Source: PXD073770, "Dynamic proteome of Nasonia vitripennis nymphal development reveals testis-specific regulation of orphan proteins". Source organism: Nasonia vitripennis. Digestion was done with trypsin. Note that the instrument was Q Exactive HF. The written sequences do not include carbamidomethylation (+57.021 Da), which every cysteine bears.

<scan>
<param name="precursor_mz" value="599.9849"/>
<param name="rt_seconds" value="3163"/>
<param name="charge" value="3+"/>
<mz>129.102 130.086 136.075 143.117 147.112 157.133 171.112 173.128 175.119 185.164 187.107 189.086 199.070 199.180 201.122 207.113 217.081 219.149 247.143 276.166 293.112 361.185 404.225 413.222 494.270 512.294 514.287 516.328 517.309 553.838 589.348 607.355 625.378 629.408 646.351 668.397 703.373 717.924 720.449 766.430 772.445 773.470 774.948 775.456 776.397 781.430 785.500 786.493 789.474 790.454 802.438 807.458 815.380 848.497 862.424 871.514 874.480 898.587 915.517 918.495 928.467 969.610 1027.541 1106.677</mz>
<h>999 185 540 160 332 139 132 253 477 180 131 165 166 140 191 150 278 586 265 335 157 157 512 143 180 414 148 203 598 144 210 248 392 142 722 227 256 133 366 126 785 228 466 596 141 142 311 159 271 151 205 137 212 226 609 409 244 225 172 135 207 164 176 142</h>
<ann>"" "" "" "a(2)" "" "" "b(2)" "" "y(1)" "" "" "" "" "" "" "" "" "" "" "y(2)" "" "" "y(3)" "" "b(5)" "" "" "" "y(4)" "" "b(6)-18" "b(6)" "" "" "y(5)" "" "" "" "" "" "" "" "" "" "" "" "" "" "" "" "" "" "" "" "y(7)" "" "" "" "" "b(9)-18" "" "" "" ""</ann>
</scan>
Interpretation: VAVHSLLSESEELQTR, 99%
Formula: C76H128N22O28
Precursor error: +3.3 ppm
Explained intensity: 24%
Residues the ladder does not order: V1-A2, V3-S5, L7-E9, S10-E11
Probable second peptide in the scan: VFNVTQHALGVIVNKR (3+, m/z 599.02): 247.143 = b(2); 361.185 = b(3); 516.328 = y(4); 629.408 = y(5); 785.500 = y(7); 898.587 = y(8); 1106.677 = y(10)